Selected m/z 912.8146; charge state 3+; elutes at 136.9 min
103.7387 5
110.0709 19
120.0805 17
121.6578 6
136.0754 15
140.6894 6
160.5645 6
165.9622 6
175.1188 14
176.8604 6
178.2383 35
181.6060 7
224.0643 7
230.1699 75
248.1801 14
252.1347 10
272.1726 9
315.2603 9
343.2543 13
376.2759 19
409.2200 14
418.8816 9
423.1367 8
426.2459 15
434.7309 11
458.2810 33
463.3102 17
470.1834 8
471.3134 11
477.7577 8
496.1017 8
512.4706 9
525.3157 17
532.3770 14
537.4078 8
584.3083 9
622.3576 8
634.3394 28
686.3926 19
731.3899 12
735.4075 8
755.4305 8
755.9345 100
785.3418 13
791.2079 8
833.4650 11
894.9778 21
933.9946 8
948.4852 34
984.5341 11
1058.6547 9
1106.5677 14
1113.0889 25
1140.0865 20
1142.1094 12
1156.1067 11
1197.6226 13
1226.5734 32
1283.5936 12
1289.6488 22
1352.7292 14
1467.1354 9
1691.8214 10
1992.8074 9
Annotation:
175.1188  y1+
272.1726  y2+
426.2459  y4+
525.3157  y5+
622.3576  y9++
755.9345  y12++
894.9778  y14++
1140.0865  y18++
343.2543  b1+
458.2810  b2+
686.3926  b4+
833.4650  b5+
948.4852  b6+
1226.5734  b8+
1283.5936  b9+
1106.5677  b15++
1156.1067  b16++
409.2200  y4-NH3+
315.2603  a1+
252.1347  internal PGP
120.0805  immonium F
136.0754  immonium Y
230.1699  cleaved tag
Possible peptides: {"[TMT6plex]-IDVEFDYDGPLMK[TMT6plex]TEVPGPR": 0.99}
Calculated mass: 2735.4246 Da | Precursor mass error: -1.0 ppm | Share of listed intensity explained: 52% | Bond coverage: 12 of 19 | Protein's organism: Felis catus | Precursor neutral mass: 2735.422 Da

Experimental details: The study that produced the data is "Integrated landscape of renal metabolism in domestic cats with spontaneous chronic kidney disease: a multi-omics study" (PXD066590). Sample from Felis catus. The sample: material: kidney medulla. Digestion protease: trypsin. Recorded on Orbitrap Fusion Lumos.